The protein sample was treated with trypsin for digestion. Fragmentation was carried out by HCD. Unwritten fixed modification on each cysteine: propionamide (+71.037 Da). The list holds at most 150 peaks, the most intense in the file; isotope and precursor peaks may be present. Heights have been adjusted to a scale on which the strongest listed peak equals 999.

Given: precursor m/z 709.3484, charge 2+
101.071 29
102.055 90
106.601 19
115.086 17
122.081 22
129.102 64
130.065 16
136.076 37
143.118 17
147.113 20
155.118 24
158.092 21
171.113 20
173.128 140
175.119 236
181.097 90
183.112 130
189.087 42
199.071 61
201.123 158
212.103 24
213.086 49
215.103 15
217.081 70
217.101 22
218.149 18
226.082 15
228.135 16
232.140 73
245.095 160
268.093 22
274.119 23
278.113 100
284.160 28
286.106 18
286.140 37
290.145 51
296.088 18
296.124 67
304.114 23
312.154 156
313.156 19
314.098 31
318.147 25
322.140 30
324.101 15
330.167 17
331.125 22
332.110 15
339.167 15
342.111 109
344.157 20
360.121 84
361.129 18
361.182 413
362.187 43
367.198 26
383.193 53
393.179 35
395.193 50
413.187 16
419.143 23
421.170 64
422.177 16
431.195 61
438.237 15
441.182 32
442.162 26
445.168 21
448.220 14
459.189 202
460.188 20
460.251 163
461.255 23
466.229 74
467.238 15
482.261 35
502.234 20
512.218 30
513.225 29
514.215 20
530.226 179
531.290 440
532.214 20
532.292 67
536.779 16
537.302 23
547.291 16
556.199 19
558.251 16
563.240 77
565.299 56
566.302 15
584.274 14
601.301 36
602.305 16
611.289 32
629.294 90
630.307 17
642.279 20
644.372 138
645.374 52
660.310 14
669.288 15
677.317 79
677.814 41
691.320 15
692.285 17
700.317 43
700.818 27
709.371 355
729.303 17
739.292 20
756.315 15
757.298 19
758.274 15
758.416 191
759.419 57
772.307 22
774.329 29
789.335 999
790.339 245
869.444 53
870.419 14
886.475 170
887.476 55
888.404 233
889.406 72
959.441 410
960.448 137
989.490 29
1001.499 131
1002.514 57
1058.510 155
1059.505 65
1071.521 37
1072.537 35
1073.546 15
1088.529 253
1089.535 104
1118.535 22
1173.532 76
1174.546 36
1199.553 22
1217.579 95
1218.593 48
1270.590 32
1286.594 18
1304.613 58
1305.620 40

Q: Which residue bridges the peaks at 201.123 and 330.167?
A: The residue matching the gap of 129.044 is glutamate (E), residue mass 129.043.

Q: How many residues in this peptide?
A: 13 residues.

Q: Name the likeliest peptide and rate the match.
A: LSESDQNIAVADR (near certain, 99%)

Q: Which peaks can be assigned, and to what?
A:
Imm-Q	101.071
Imm-E	102.055
y1-NH3	158.092
a2	173.128
y1	175.119
b2-H2O	183.112
b2	201.123
internal SES-H2O	286.106
internal VAD	286.140
y2	290.145
internal SES	304.114
b3-H2O	312.154
b3-H2O M+1	313.156
internal ESD-H2O	314.098
b3	330.167
internal SDQ	331.125
internal ESD	332.110
y3-NH3	344.157
y3	361.182
y3 M+1	362.187
internal SESD	419.143
internal SDQN	445.168
y4	460.251
y4 M+1	461.255
b5-H2O	514.215
y5	531.290
y5 M+1	532.292
b6-H2O	642.279
y6	644.372
y6 M+1	645.374
b7-H2O	756.315
b7-NH3	757.298
y7	758.416
y7 M+1	759.419
b7	774.329
y8-NH3	869.444
y8	886.475
y8 M+1	887.476
y9	1001.499
y10	1088.529
y10 M+1	1089.535
y11-H2O	1199.553
y11	1217.579
y11 M+1	1218.593
y12-H2O	1286.594
y12	1304.613
y12 M+1	1305.620

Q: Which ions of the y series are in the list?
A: y1, y2, y3, y4, y5, y6, y7, y8, y9, y10, y11 and y12.

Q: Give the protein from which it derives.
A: Protein translocase subunit SecA (secA, R9ZRY2, Phaeocystis globosa), residues 578 to 590.

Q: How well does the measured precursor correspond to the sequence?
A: Theoretical m/z 709.3495; mass error -1.6 ppm.

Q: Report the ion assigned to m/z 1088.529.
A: Peak at m/z 1088.529, assigned y10: the last 10 residues (SDQNIAVADR), charge 1+.